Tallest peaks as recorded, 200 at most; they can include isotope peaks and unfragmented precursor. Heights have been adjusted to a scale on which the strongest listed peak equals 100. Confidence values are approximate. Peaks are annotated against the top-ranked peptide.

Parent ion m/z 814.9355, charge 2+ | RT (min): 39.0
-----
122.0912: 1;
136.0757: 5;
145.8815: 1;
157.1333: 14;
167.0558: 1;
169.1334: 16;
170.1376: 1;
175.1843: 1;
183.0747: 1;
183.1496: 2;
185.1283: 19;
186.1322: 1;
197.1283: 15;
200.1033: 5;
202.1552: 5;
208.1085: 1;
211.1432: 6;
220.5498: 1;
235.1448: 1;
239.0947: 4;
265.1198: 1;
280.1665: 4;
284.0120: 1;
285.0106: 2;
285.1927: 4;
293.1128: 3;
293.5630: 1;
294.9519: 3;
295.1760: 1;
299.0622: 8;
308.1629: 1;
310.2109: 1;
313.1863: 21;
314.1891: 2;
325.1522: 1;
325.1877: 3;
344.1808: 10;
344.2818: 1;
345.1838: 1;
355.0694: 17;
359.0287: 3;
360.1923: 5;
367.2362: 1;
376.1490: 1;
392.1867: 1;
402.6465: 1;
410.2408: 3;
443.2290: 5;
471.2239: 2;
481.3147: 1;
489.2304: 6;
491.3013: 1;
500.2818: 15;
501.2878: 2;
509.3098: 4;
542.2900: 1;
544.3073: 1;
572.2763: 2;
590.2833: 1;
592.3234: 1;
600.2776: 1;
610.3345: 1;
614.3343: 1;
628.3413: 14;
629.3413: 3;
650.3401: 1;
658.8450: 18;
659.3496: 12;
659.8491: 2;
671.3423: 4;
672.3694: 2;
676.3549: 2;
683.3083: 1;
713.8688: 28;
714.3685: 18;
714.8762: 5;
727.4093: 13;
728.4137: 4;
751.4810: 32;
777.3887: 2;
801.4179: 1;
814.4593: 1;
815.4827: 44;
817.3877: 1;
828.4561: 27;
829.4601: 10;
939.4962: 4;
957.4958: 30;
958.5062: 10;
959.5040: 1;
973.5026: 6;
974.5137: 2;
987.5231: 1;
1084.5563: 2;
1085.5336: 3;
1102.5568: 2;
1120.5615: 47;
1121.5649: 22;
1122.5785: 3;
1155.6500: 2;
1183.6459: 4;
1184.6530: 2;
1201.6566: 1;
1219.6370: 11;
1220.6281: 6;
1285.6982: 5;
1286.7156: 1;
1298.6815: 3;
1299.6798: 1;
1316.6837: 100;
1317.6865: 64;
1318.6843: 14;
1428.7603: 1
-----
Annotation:
344.1808 → y_3 +PLD
500.2818 → y_4 +R
628.3413 → y_5 +Q
727.4093 → y_6 +V
828.4561 → y_7 +T
957.4958 → y_8 +E
1120.5615 → y_9 +Y
1219.6370 → y_10 +V
1316.6837 → y_11 +P
658.8450 → y_11(2+)
185.1283 → b_2 +LA
313.1863 → b_3 +Q
410.2408 → b_4 +P
509.3098 → b_5 +V
672.3694 → b_6 +Y
801.4179 → b_7 +E
1285.6982 → b_11
610.3345 → y_5-H2O
939.4962 → y_8-H2O
1102.5568 → y_9-H2O
1298.6815 → y_11-H2O
713.8688 → y_12-H2O(2+)
295.1760 → b_3-H2O
491.3013 → b_5-H2O
157.1333 → a_2
285.1927 → a_3
481.3147 → a_5
169.1334 → int. PV-CO
183.1496 → int. PL-CO
197.1283 → int. PV
200.1033 → int. AQ
211.1432 → int. PL
265.1198 → int. YE-CO
293.1128 → int. YE
325.1877 → int. QPV
360.1923 → int. PVY
489.2304 → int. PVYE
590.2833 → int. PVYET
136.0757 → imm(Y)
170.1376 → int. PV-CO isotope
186.1322 → b_2 isotope
314.1891 → b_3 isotope
345.1838 → y_3 isotope
501.2878 → y_4 isotope
629.3413 → y_5 isotope
659.3496 → y_11(2+) isotope
659.8491 → y_11(2+) 2nd isotope
714.3685 → y_12-H2O(2+) isotope
714.8762 → y_12-H2O(2+) 2nd isotope
728.4137 → y_6 isotope
829.4601 → y_7 isotope
958.5062 → y_8 isotope
959.5040 → y_8 2nd isotope
1121.5649 → y_9 isotope
1299.6798 → y_11-H2O isotope
1317.6865 → y_11 isotope
1318.6843 → y_11 2nd isotope
Hits:
  LAQPVYETVQRPLD - 0.99
Modified residues: none | Precursor error: -0.3 ppm | Matched intensity: 76% | Bonds covered: 10 of 13 | Protein's organism: Homo sapiens

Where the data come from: The analysed material came from Homo sapiens. Ion dissociation was performed by HCD.